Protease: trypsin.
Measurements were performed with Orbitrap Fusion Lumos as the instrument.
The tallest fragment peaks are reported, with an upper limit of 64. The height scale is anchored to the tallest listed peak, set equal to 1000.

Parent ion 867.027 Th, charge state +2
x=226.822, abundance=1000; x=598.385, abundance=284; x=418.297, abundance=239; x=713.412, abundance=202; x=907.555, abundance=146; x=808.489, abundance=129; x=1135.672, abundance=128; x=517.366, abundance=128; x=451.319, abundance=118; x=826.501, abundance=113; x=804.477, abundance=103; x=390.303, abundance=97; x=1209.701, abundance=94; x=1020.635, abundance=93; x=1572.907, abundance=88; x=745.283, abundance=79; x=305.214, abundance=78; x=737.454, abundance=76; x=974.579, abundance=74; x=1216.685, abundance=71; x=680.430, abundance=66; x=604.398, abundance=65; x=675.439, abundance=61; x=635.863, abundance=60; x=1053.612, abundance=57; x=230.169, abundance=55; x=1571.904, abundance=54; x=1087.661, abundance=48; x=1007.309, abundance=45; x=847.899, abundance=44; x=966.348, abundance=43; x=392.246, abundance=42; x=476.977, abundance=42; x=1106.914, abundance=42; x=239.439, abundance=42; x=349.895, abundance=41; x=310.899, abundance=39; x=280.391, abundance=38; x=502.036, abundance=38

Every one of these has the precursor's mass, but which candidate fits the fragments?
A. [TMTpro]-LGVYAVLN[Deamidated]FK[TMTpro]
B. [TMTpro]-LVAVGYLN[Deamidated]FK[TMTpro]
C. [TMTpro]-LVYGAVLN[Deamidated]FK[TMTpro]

Candidate C.

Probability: 99%
Fragment annotation: y2 (598.39), b1 (418.30), y3 (713.41), b6 (907.56), b5 (808.49), b8 (1135.67), b2 (517.37), y1 (451.32), y4 (826.50), a1 (390.30), b7 (1020.64), tag ion (305.21), b4 (737.45), y8 (1216.69), b3 (680.43), y7 (1053.61)